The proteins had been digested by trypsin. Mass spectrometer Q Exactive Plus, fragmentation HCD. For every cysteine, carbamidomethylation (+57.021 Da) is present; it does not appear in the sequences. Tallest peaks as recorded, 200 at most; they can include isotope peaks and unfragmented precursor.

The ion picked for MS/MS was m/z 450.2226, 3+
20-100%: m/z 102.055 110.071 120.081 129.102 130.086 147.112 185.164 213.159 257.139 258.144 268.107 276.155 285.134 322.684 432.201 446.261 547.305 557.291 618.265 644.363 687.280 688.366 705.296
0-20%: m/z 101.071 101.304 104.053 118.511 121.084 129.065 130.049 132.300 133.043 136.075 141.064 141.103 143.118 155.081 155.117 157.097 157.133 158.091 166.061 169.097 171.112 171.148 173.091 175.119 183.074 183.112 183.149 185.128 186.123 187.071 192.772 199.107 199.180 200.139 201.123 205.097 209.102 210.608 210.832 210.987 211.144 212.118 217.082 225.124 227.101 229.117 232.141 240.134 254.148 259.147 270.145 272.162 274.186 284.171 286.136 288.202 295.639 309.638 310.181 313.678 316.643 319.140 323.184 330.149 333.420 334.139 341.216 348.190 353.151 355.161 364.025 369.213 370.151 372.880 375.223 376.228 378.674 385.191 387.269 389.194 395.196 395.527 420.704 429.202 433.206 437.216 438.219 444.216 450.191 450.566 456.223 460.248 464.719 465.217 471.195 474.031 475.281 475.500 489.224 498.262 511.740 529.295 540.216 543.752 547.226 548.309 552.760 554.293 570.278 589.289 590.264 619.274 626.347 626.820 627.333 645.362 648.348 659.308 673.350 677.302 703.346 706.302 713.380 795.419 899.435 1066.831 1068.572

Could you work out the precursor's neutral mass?
The value is 1347.646 Da, the product of (m/z − 1.00728) and 3.

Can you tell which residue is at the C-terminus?
The residue is lysine (K).

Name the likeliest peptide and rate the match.
FHFGESPTAVEK 0.99

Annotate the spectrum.
ion	m/z
b2+	285.13
y1-H2O+	129.10
imm F	120.08
y5+	547.31
y6++	322.68
y1+	147.11
imm H	110.07
y2-H2O+	258.14
y4+	446.26
y6+	644.36
y1-NH3+	130.09
b3+	432.20
imm E	102.06
y2+	276.16
b5+	618.27
a2+	257.14
b6+	705.30
b6-H2O+	687.28
y3+	375.22
y6-H2O+	626.35
PT internal	199.11
AV-CO internal	143.12
AV internal	171.11
SPT internal	286.14
FG internal	205.10
VE-CO internal	201.12
y5-H2O+	529.30
y5+ isotope	548.31
PTAV internal	369.21
y6++ isotope	323.18
b6++	353.15
b4+	489.22
imm F isotope	121.08
PTA internal	270.15
TA internal	173.09
HFGE internal	471.20
y7-H2O+	713.38
y6+ isotope	645.36
b6+ isotope	706.30
b5+ isotope	619.27
parent-H2O+++	444.22
TAV internal	272.16
VE internal	229.12
a6+	677.30
GE internal	187.07
y2-H2O+ isotope	259.15
y3+ isotope	376.23
TA-H2O internal	155.08
b3+ isotope	433.21
FGE internal	334.14
y6-NH3+	627.33
TAV-H2O internal	254.15
b5++	309.64
y6-H2O++	313.68
ES internal	217.08

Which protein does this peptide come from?
Glutathione reductase (AXG93_3818s1160, A0A176VGN7), residues 317 to 328; number of other genes with the same peptide: 1.

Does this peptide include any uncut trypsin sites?
No site was missed.